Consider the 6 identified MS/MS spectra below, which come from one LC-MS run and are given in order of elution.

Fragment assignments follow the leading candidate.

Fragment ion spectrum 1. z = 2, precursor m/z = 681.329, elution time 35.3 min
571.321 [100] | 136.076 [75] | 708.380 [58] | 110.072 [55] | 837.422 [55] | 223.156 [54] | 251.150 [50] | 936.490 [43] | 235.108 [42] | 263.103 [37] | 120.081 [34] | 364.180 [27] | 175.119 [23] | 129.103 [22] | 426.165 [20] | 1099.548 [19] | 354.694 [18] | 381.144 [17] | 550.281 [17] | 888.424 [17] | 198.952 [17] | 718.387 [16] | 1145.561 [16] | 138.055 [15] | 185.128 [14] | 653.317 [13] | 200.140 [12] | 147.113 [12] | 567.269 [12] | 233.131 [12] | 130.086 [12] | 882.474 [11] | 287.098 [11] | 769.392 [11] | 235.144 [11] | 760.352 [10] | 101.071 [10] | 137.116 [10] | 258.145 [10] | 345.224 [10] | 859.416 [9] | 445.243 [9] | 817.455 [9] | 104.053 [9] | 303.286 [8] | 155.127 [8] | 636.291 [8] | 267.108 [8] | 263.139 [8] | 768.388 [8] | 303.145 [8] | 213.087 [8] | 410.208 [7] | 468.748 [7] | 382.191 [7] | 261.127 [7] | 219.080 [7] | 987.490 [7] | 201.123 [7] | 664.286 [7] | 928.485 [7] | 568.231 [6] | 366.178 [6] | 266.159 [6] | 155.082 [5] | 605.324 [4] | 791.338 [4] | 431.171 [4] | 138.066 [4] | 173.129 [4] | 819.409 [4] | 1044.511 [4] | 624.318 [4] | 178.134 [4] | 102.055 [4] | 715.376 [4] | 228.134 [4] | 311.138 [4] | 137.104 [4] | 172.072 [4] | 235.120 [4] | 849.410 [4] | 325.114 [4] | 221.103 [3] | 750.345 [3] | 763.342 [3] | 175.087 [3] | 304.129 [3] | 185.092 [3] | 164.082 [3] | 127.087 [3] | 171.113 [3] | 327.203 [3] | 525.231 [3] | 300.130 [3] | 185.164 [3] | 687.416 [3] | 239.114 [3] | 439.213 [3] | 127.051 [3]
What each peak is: 175.119 y1, 345.224 y3, 571.321 y5, 708.380 y6, 354.694 y6^2+, 837.422 y7, 936.490 y8, 468.748 y8^2+, 1099.548 y9, 550.281 y9^2+, 263.103 b2, 426.165 b3, 525.231 b4, 791.338 b6, 819.409 y7-H2O, 410.208 y7-H2O^2+, 235.108 a2, 763.342 a6, 171.113 int(VA), 235.120 int(HP), 235.144 int(YV-CO), 239.114 int(EH-CO), 263.139 int(YV), 267.108 int(EH), 311.138 int(FY), 366.178 int(VEH), 102.055 E immonium, 110.072 H immonium, 120.081 F immonium, 136.076 Y immonium
Rank 1: N(deam)FYVEHPEVAR
Probability correct: 0.99
Competing matches: nothing close
Elemental formula: C62H88N16O19
Calculated mass: 1360.6412 Da
Bond coverage: 7 of 10
Neutral mass: 1360.643 Da

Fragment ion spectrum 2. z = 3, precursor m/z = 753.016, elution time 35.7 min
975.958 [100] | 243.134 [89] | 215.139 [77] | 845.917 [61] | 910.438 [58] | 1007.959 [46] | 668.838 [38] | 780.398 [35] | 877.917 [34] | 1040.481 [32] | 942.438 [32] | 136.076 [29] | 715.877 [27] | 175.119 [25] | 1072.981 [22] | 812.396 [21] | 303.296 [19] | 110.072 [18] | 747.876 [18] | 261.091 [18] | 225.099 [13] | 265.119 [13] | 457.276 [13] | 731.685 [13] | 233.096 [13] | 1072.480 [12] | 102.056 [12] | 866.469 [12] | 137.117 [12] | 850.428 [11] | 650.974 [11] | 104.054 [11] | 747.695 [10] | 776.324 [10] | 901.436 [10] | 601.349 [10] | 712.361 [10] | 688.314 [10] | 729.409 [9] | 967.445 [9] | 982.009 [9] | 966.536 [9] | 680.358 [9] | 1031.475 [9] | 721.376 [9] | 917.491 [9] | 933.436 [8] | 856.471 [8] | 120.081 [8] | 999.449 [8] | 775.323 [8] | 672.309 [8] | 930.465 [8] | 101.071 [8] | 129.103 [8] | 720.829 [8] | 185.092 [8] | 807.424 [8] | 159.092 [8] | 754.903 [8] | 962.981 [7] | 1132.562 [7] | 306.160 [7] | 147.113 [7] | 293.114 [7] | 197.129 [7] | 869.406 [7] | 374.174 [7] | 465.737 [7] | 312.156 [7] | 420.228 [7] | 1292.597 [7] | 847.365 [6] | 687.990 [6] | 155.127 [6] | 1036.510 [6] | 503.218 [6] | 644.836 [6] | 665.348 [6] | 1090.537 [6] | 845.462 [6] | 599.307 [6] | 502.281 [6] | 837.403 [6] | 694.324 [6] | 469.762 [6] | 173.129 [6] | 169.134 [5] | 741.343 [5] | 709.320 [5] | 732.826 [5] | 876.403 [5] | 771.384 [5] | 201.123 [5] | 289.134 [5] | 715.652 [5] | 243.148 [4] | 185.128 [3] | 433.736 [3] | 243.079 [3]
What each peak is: 175.119 y1, 306.160 y2, 665.348 y5, 930.465 y7, 465.737 y7^2+, 712.361 y11^2+, 747.876 y12^2+, 812.396 y13^2+, 877.917 y14^2+, 942.438 y15^2+, 1007.959 y16^2+, 672.309 y16^3+, 1072.480 y17^2+, 243.134 b2, 374.174 b3, 503.218 b4, 732.826 b12^2+, 289.134 y2-NH3, 502.281 y4-CH4SO, 601.349 y5-CH4SO, 729.409 y6-CH4SO, 866.469 y7-CH4SO, 433.736 y7-CH4SO^2+, 1132.562 y9-CH4SO, 680.358 y11-CH4SO^2+, 715.877 y12-CH4SO^2+, 780.398 y13-CH4SO^2+, 845.917 y14-CH4SO^2+, 869.406 y14-NH3^2+, 910.438 y15-CH4SO^2+, 933.436 y15-H2O^2+, 975.958 y16-CH4SO^2+, 999.449 y16-NH3^2+, 1040.481 y17-CH4SO^2+, 967.445 b16-H2O^2+, 215.139 a2, 731.685 precursor-CH4SO^3+, 101.071 Q immonium, 102.056 E immonium, 104.054 M immonium, 110.072 H immonium, 1072.981 y17^2+ isotope
Rank 1: LEMEMEAARHEHQVM(ox)LMR
Probability correct: 0.95
Competing matches: nothing close
Elemental formula: C92H153N29O29S4
Calculated mass: 2256.0272 Da
Bond coverage: 12 of 17
Neutral mass: 2256.026 Da

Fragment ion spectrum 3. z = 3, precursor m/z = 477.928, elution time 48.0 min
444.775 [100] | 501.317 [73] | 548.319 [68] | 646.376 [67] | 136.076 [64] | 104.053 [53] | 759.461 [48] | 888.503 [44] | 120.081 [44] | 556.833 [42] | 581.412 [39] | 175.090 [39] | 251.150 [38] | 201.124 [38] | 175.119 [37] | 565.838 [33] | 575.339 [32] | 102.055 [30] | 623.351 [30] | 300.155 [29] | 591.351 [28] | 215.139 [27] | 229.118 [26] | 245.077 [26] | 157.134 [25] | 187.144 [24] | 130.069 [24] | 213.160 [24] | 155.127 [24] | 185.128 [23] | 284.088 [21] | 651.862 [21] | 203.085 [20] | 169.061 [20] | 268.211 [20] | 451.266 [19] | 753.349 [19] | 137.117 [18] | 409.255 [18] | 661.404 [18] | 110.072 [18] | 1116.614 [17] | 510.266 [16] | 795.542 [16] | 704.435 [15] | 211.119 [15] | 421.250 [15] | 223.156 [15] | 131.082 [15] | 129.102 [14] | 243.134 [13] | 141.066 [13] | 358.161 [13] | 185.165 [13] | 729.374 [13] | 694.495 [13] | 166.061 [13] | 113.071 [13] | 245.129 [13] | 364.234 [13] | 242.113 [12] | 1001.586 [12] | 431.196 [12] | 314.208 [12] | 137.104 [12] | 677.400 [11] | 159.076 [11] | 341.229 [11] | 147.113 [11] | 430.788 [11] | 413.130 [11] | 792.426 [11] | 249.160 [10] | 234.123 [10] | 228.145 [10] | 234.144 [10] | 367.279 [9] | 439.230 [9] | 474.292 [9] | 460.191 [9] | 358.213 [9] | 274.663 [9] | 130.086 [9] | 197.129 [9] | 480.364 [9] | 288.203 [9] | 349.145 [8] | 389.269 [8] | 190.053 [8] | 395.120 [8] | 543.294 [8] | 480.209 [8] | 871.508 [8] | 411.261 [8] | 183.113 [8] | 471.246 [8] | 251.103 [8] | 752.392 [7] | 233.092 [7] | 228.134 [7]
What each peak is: 175.119 y1, 288.203 y2, 451.266 y3, 548.319 y4, 274.663 y4^2+, 661.404 y5, 409.255 y6^2+, 444.775 y7^2+, 501.317 y8^2+, 565.838 y9^2+, 623.351 y10^2+, 651.862 y11^2+, 871.508 y7-NH3, 556.833 y9-H2O^2+, 169.061 b2-H2O, 284.088 b3-H2O, 413.130 b4-H2O, 753.349 b7-H2O, 102.055 a1, 159.076 a2, 341.229 int(LAR), 358.161 int(DEL), 136.076 Y immonium
Rank 1: EGDELARLPYLR
Probability correct: 0.90
Competing matches: nothing close
Elemental formula: C63H102N18O20
Calculated mass: 1430.7518 Da
Bond coverage: 11 of 11
Neutral mass: 1430.762 Da

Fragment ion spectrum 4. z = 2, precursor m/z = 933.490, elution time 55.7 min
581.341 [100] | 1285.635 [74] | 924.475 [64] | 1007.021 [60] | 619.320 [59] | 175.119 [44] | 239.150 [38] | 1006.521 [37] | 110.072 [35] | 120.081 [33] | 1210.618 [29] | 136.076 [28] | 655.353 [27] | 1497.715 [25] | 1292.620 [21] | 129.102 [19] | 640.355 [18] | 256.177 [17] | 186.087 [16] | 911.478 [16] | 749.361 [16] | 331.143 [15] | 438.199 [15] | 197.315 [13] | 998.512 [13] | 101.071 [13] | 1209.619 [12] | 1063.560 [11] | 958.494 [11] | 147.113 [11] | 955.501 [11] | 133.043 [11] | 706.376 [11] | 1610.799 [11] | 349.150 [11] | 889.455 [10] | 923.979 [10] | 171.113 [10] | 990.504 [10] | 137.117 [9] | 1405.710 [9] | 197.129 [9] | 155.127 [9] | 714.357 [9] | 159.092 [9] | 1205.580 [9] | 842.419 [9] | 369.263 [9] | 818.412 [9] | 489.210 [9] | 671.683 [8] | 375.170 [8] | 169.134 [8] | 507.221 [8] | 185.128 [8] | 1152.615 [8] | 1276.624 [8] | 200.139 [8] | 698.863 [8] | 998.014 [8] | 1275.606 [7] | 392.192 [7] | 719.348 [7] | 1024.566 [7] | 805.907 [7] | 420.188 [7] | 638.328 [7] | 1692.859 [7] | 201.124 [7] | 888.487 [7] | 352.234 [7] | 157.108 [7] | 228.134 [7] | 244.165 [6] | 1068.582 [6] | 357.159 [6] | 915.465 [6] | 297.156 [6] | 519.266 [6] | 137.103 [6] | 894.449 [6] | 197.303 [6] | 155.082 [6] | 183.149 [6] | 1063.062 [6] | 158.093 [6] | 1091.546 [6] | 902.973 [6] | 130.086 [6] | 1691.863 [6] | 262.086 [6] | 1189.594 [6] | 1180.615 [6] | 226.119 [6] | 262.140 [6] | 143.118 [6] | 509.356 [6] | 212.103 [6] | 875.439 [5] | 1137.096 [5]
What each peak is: 175.119 y1, 714.357 y6, 842.419 y7, 955.501 y8, 1068.582 y9, 1285.635 y11, 1497.715 y13, 749.361 y13^2+, 1610.799 y14, 805.907 y14^2+, 256.177 b2, 369.263 b3, 581.341 b5, 911.478 b8, 1024.566 b9, 1152.615 b10, 1691.863 b15, 157.108 y1-H2O, 158.093 y1-NH3, 392.192 y3-NH3, 875.439 y15-NH3^2+, 239.150 b2-NH3, 352.234 b3-NH3, 894.449 b8-NH3, 924.475 precursor-H2O^2+, 186.087 int(QG), 331.143 int(GC(cam)L), 101.071 Q immonium, 120.081 F immonium, 133.043 C(cam) immonium, 136.076 Y immonium, 1692.859 b15 isotope
Rank 1: VRLPDGC(cam)LLQGTFYAR
Probability correct: 0.99
Competing matches: nothing close
Elemental formula: C83H132N24O23S
Calculated mass: 1864.9618 Da
Bond coverage: 8 of 15
Neutral mass: 1864.965 Da

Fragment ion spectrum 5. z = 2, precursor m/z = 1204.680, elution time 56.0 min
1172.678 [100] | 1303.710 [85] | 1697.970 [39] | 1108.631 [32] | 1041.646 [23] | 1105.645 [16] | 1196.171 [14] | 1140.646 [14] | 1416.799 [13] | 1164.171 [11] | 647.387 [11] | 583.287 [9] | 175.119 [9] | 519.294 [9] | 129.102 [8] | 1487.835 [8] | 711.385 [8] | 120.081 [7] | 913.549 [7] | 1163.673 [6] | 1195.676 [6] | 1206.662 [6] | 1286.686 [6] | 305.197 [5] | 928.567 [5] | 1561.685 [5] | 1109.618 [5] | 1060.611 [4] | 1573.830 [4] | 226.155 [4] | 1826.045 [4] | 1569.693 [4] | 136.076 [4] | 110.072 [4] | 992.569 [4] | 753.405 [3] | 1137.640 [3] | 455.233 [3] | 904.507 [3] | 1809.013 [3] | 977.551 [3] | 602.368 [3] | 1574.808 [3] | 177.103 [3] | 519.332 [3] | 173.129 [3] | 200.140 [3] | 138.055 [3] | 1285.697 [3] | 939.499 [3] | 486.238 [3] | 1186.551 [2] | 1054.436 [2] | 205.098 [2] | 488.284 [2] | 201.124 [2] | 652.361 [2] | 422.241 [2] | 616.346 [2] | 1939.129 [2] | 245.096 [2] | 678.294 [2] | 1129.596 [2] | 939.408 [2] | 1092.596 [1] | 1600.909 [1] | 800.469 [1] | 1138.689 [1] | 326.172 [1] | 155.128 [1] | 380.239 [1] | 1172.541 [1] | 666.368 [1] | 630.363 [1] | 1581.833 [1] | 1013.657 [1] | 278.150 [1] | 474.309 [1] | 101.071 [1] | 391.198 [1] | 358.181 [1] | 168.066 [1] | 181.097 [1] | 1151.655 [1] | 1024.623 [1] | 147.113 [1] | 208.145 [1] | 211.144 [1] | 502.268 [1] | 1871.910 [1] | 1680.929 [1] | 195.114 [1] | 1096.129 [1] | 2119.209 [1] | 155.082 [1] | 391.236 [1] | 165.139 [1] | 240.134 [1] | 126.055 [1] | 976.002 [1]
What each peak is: 175.119 y1, 488.284 y4, 616.346 y5, 753.405 y6, 939.499 y8, 1109.618 y10, 1206.662 y11, 1303.710 y12, 652.361 y12^2+, 1416.799 y13, 1487.835 y14, 1600.909 y15, 1697.970 y16, 1826.045 y17, 1939.129 y18, 1140.646 y21^2+, 226.155 b2, 711.385 b6, 992.569 b9, 1105.645 b10, 1092.596 y10-NH3, 1285.697 y12-H2O, 1286.686 y12-NH3, 1680.929 y16-NH3, 1809.013 y17-NH3, 2119.209 y20-CH4SO, 208.145 b2-H2O, 305.197 b3-H2O, 519.332 b5-CH4SO, 647.387 b6-CH4SO, 904.507 b8-NH3, 928.567 b9-CH4SO, 1041.646 b10-CH4SO, 1108.631 b21-H2O^2+, 1172.678 precursor-CH4SO^2+, 1195.676 precursor-H2O^2+, 1196.171 precursor-NH3^2+, 155.082 int(PG), 173.129 int(LS-CO), 195.114 int(PP), 201.124 int(LS), 211.144 int(PL), 245.096 int(PM(ox)), 358.181 int(PM(ox)L), 455.233 int(PPM(ox)L), 486.238 int(PM(ox)LQ), 101.071 Q immonium, 110.072 H immonium
Rank 1: KPPM(ox)LQPLALPPGLSVHQALER
Probability correct: 0.99
Competing matches: nothing close
Elemental formula: C109H182N30O29S
Calculated mass: 2407.3410 Da
Bond coverage: 16 of 21
Neutral mass: 2407.345 Da

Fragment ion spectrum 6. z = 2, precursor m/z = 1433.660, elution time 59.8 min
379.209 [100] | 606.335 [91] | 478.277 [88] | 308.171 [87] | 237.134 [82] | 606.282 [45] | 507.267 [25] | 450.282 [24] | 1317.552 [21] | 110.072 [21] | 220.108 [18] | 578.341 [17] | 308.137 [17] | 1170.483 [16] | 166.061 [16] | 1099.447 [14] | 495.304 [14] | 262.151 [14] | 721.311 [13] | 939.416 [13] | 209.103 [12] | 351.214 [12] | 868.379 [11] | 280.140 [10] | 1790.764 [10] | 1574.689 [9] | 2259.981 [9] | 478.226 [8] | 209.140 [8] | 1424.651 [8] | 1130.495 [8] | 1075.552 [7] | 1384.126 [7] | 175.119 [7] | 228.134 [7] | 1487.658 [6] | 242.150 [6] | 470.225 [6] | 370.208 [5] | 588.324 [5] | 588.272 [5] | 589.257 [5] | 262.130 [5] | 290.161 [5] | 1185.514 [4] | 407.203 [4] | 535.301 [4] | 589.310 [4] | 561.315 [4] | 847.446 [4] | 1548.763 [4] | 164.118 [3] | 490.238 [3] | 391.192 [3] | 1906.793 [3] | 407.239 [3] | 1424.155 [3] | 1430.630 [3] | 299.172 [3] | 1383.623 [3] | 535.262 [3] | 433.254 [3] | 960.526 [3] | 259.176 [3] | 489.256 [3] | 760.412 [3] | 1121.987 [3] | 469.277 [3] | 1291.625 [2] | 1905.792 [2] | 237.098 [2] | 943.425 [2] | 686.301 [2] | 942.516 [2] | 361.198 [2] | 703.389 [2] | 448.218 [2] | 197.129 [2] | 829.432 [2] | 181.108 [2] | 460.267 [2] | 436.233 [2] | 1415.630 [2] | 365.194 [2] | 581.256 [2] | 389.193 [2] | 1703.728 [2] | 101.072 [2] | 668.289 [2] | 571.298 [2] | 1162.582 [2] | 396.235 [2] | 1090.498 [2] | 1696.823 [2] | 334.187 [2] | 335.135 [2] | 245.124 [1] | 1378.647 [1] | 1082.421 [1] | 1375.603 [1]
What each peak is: 175.119 y1, 262.151 y2, 391.192 y3, 478.226 y4, 606.282 y5, 721.311 y6, 868.379 y7, 939.416 y8, 1099.447 y9, 1170.483 y10, 1317.552 y11, 1430.630 y12, 1487.658 y13, 1574.689 y14, 1703.728 y15, 1790.764 y16, 1905.792 y17, 2259.981 y21, 1130.495 y21^2+, 1383.623 y26^2+, 237.134 b2, 308.171 b3, 379.209 b4, 478.277 b5, 606.335 b6, 703.389 b7, 760.412 b8, 847.446 b9, 960.526 b10, 1075.552 b11, 1162.582 b12, 1291.625 b13, 1378.647 b14, 1548.763 b16, 245.124 y2-NH3, 588.272 y5-H2O, 589.257 y5-NH3, 1082.421 y9-NH3, 1185.514 y22-H2O^2+, 290.161 b3-H2O, 361.198 b4-H2O, 460.267 b5-H2O, 588.324 b6-H2O, 589.310 b6-NH3, 829.432 b9-H2O, 942.516 b10-H2O, 209.140 a2, 351.214 a4, 450.282 a5, 578.341 a6, 1424.155 precursor-H2O^2+, 1424.651 precursor-NH3^2+, 181.108 int(HA-CO), 209.103 int(HA), 228.134 int(VQ), 242.150 int(AAV), 280.140 int(HAA), 299.172 int(AVQ), 370.208 int(AAVQ), 470.225 int(PGSLD), 101.072 Q immonium, 110.072 H immonium, 1384.126 y26^2+ isotope, 1906.793 y17 isotope
Rank 1: VHAAVQPGSLDSESGIFAC(cam)AFDQSESR with an M+1 precursor
Probability correct: 0.90
Competing matches: nothing close
Elemental formula: C121H185N35O44S
Calculated mass: 2864.3035 Da
Bond coverage: 26 of 26
Neutral mass: 2865.305 Da (M+1 peak)

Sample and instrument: Taxon: Homo sapiens. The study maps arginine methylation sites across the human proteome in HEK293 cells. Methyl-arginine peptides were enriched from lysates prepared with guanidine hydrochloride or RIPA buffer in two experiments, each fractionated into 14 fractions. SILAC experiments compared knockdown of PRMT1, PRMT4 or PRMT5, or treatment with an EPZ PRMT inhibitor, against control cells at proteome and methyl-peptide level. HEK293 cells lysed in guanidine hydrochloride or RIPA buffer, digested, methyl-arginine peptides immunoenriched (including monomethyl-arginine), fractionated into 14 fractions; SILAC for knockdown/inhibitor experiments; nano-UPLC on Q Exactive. Conditions of this sample: strain: HEK293; material: cells; extract: total proteome; method: SILAC labelling; fraction: 12. Enzyme: trypsin. Fragmentation | HCD.